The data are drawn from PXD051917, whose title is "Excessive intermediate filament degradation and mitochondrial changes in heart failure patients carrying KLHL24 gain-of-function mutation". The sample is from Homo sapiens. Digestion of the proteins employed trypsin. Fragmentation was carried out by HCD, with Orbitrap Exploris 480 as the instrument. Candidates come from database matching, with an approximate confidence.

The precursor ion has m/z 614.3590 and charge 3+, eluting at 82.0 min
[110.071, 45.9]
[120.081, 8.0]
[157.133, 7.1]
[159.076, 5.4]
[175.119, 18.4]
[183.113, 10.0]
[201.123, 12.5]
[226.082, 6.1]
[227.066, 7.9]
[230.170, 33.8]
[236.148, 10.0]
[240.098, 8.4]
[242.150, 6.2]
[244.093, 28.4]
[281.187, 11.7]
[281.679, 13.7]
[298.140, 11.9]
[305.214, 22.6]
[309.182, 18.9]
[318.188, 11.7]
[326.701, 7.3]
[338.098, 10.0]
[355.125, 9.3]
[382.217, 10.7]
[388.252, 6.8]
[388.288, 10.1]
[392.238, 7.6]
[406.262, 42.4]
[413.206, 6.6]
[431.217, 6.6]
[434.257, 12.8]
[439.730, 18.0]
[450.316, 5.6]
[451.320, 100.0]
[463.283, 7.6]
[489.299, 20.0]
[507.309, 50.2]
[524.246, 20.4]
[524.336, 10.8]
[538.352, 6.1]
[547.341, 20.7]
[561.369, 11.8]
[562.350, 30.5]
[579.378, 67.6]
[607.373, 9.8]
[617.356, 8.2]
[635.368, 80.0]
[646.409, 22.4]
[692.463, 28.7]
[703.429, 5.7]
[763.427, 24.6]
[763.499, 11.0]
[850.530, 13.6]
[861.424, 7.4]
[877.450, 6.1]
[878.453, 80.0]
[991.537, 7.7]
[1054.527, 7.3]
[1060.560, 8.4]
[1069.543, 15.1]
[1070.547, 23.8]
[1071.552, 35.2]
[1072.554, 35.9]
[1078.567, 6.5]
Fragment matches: 451.32 = y1; 579.38 = y2; 692.46 = y3; 763.50 = y4; 850.53 = y5; 406.26 = b1; 507.31 = b2; 635.37 = b3; 763.43 = b4; 878.45 = b5; 991.54 = b6; 1078.57 = b7; 561.37 = y2-H2O; 562.35 = y2-NH3; 281.68 = y2-NH3²⁺; 489.30 = b2-H2O; 617.36 = b3-H2O; 861.42 = b5-NH3; 1060.56 = b7-H2O; 607.37 = a3; 159.08 = internal SA; 183.11 = internal LS-H2O; 201.12 = internal LS; 242.15 = internal LQ; 244.09 = internal QD; 305.21 = cleaved tag
Candidate: (tmtpro)-TTQQDLSALQK(tmtpro)
Reliability: 99%
Formula: C67[13C]14H139N17[15N]4O26 | Error: +0.0 ppm | Backbone bonds with an ion: 10 of 10 | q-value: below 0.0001 | Protein's organism: Homo sapiens | Neutral mass: 1840.055 Da | Stretches of unproven order: none